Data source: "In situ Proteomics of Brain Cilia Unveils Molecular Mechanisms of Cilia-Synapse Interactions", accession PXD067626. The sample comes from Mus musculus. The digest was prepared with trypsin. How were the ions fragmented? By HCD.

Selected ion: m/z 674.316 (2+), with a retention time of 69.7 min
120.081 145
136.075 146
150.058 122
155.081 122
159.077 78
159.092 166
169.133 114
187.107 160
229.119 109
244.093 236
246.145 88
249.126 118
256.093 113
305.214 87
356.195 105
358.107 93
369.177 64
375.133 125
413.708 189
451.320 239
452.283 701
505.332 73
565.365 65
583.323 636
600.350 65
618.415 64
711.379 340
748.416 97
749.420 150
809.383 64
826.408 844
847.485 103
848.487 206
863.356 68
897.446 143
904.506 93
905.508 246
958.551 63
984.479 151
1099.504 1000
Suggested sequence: [TMTpro]-FMQDASDVM
Reliability: 99%
Other contenders: none in contention
PTMs: a TMTpro tag on the N-terminus
Formula: C51[13C]7H91N11[15N]2O19S2
Bond coverage: 8 of 8
From protein: Importin-5 (Ipo5, Q8BKC5)
Specificity: one end was not made by the enzyme
Labelled peaks:
m/z 150.058: y1
m/z 249.126: y2
m/z 452.283: b1
m/z 583.323: b2
m/z 711.379: b3
m/z 826.408: b4
m/z 897.446: b5
m/z 984.479: b6
m/z 1099.504: b7
m/z 809.383: b4-NH3
m/z 159.077: AS internal
m/z 244.093: QD internal
m/z 375.133: MQD internal
m/z 120.081: imm. F
m/z 305.214: intact tag